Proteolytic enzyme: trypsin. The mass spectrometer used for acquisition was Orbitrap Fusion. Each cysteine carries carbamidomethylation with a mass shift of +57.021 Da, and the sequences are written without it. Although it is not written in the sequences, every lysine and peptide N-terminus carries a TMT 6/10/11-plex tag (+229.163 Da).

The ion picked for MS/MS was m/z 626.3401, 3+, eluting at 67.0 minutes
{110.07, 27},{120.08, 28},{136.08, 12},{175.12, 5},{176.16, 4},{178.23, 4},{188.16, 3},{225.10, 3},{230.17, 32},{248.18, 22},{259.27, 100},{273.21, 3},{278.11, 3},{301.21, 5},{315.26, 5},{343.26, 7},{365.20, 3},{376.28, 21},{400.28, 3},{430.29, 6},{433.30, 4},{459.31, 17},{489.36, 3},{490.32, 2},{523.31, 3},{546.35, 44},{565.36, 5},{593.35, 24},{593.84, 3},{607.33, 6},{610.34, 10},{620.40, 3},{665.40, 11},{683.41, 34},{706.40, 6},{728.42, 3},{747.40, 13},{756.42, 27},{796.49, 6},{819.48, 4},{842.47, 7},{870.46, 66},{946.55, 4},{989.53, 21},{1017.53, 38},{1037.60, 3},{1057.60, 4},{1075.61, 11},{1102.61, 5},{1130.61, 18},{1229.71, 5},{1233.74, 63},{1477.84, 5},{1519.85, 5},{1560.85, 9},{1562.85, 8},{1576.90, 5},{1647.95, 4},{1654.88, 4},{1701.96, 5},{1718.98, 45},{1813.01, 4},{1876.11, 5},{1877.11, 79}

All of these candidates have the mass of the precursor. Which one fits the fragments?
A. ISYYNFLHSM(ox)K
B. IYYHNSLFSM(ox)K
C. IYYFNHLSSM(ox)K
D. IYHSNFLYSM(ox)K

Candidate A. Looking at matched b and y ions, we get 11 for A, 4 for B, 4 for C and 4 for D.

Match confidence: very strong, 99%
What each peak is:
110.07	immonium H
120.08	immonium F
136.08	immonium Y
230.17	intact tag
315.26	a1+
343.26	b1+
365.20	y4-H2O++
376.28	y1+
430.29	b2+
459.31	y2-CH4SO+
523.31	y2+
546.35	y3-CH4SO+
565.36	a3+
593.35	b3+
610.34	y3+
683.41	y4-CH4SO+
728.42	a4+
747.40	y4+
756.42	b4+
796.49	y5-CH4SO+
842.47	a5+
870.46	b5+
989.53	a6+
1017.53	b6+
1057.60	y7-CH4SO+
1102.61	a7+
1130.61	b7+